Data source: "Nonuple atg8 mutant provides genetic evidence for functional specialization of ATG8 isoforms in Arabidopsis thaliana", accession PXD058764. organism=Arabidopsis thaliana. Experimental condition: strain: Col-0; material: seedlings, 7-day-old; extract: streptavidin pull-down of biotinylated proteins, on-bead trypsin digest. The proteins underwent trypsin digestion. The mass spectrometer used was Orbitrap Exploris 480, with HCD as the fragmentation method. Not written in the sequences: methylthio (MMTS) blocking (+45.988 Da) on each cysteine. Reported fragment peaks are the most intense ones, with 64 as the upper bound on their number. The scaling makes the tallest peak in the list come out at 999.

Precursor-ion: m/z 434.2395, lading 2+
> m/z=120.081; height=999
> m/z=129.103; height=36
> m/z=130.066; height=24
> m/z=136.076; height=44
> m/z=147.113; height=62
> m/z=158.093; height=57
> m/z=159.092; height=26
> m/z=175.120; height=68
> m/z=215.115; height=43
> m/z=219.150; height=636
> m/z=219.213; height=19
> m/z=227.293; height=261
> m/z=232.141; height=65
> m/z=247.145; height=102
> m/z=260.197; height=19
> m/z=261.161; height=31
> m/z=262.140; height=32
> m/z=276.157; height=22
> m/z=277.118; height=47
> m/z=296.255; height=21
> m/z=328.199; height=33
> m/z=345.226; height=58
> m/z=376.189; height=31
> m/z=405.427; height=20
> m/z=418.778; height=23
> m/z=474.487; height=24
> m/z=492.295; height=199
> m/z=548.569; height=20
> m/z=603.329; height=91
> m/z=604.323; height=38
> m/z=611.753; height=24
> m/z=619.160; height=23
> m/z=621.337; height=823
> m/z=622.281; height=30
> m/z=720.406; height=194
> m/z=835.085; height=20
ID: FVEFLGR
ID confidence: near certain
Elemental formula: C42H62N10O10
Cleavages seen: 6 of 6
Fragment assignments: 120.081 -> imm F, 621.337 -> y5, 219.150 -> a2, 492.295 -> y4, 720.406 -> y6, 247.145 -> b2, 603.329 -> y5-H2O, 175.120 -> y1, 232.141 -> y2, 345.226 -> y3, 158.093 -> y1-NH3, 277.118 -> internal-EF, 215.115 -> y2-NH3, 328.199 -> y3-NH3, 261.161 -> internal-FL, 376.189 -> b3